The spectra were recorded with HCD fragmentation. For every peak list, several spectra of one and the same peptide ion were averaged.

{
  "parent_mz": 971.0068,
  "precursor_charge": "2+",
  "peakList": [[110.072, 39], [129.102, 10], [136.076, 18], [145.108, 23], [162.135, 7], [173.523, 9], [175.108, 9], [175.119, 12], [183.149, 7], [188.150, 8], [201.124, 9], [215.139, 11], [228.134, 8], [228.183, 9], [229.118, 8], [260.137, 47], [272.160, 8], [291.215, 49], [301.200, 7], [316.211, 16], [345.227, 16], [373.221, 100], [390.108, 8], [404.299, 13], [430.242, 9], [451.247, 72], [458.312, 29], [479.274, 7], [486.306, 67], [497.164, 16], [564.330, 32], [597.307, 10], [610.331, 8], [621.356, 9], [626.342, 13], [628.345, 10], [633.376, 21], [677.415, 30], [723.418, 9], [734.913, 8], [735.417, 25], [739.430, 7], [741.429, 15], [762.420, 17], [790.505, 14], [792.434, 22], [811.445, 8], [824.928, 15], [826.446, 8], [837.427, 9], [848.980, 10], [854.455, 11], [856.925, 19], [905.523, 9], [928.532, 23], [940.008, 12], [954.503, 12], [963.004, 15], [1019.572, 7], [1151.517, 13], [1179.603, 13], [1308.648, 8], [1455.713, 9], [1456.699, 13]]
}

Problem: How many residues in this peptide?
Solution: Residues: 13.

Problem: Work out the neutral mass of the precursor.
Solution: The neutral mass is 1939.999 Da, from (m/z − 1.00728) × 2.

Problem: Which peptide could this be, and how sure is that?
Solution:
1. [iTRAQ4plex]-DLIFEC[Carbamidomethyl]NDILIC[Carbamidomethyl]K[iTRAQ4plex] (99%)

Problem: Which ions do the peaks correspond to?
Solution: 373.221 [b2], 451.247 [y2], 486.306 [b3], 291.215 [y1], 260.137 [b1], 564.330 [y3], 677.415 [y4], 458.312 [a3], 145.108 [intact tag], 633.376 [b4], 762.420 [b5], 345.227 [a2], 790.505 [y5], 1151.517 [b8], 1456.699 [y10 iso1], 1179.603 [y8], 201.124 [int DI-28], 1455.713 [y10], 905.523 [y6], 1308.648 [y9], 229.118 [int DI], 390.108 [int C[Carbamidomethyl]ND], 1019.572 [y7]

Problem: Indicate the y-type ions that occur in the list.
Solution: y1, y2, y3, y4, y5, y6, y7, y8, y9 and y10.

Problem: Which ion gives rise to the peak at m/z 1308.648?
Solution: That's y9 at m/z 1308.648, in other words the last 9 residues (ECNDILICK), charge 1+.

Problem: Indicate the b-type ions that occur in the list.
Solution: b1, b2, b3, b4, b5 and b8.